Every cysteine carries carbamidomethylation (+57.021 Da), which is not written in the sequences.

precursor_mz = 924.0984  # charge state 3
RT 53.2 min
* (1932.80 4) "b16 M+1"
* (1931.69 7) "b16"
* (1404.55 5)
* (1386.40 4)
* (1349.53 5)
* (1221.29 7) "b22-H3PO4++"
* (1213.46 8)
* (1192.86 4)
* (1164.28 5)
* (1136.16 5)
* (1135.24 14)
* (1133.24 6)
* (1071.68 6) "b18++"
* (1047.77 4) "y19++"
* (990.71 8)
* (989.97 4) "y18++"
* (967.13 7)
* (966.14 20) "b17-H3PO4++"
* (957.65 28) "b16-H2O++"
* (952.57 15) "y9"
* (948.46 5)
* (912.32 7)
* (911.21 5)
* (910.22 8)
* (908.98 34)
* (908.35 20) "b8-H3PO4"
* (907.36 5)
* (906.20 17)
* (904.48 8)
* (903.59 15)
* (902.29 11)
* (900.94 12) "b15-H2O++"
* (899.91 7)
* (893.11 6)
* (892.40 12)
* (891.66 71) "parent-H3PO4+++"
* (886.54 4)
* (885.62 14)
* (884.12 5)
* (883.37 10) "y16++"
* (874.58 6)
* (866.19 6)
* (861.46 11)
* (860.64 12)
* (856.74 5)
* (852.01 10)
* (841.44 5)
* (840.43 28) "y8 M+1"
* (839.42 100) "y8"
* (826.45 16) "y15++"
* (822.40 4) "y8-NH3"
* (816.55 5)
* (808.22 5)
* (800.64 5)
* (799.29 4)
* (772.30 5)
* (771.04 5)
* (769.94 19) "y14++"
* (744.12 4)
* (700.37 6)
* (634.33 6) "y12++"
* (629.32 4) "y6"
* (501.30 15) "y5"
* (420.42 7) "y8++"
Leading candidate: SFS[Phospho]M[Oxidation]QDLTLIRDEDALPLQGPDGR (prob. 0.50); or S[Phospho]FSM[Oxidation]QDLTLIRDEDALPLQGPDGR (prob. 0.45)
Localization is not certain.
Protein's organism: Mus musculus

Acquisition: The specimen is from Mus musculus. Tissue protein extracts separated by SDS-PAGE (65 µg), gel slices digested in-gel with trypsin; phosphopeptides enriched by SCX fractionation and IMAC; LC-MS/MS on LTQ-Velos-Orbitrap. Proteins were subjected to digestion with trypsin. Peptides were fragmented with CID. The fragment scans are low resolution (about ±0.5 m/z).